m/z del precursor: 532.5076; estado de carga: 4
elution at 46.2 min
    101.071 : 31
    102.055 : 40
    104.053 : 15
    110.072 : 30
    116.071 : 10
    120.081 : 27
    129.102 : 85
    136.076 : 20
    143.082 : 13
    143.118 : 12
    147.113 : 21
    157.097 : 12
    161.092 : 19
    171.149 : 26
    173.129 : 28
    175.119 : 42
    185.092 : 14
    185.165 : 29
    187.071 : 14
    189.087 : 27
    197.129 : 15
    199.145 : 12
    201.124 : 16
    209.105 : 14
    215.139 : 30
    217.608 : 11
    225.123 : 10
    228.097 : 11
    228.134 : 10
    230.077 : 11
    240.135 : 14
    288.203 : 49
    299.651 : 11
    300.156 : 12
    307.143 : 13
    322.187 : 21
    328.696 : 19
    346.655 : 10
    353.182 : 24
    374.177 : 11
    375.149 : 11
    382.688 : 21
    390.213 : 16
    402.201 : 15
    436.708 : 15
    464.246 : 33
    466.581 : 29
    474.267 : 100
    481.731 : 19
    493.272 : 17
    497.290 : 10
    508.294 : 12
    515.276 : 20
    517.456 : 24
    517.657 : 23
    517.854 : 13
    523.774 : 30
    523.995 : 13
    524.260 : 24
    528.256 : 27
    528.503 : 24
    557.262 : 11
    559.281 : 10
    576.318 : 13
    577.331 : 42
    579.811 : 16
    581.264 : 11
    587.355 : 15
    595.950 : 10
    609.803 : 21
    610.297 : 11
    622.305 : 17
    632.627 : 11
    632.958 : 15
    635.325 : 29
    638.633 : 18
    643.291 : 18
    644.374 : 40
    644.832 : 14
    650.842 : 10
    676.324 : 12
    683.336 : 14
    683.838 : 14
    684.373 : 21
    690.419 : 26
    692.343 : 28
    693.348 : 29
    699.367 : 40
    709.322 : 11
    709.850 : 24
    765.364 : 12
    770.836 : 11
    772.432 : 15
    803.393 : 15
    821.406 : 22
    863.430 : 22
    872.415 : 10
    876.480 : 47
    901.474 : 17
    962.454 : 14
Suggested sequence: DKHAEQMEEKEQGLGELR (confident, 99%)
Calculated monoisotopic mass: 2126.0062 Da
Precursor mass error: -2.3 ppm
Cleavages seen: 10 of 17
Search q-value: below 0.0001
Protein: Golgin subfamily A member 4 (Golga4, Q91VW5)
Position in protein: 1075-1092
Species: Mus musculus
Observed mass: 2126.001 Da
Order not fixed by the main ion series: D1-E5, M7-E8, E9-K10, G15-E16
Peak identities: y1 (175.119), y2 (288.203), y4 (474.267), y5 (587.355), y6 (644.374), y7 (772.432), y8 (901.474), y10^2 (579.811), y12^2 (709.850), b5 (581.264), b6 (709.322), b13^2 (770.836), y11-18^2 (635.325), y13-17^2 (765.364), b4-18^2 (217.608), b6-17^2 (346.655), precursor-17^4 (528.256), internal GLG (228.134), internal LGE (300.156), imm. Q (101.071), imm. E (102.055), imm. M (104.053), imm. H (110.072), precursor-17^4 M+1 (528.503)

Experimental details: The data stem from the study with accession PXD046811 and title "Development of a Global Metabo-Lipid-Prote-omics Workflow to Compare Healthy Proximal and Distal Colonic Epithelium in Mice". The sample under study is from Mus musculus. Recorded for this sample: genotype: wild type; health: healthy. Proteolysis: trypsin. MS/MS on Q Exactive HF-X, fragmentation by HCD.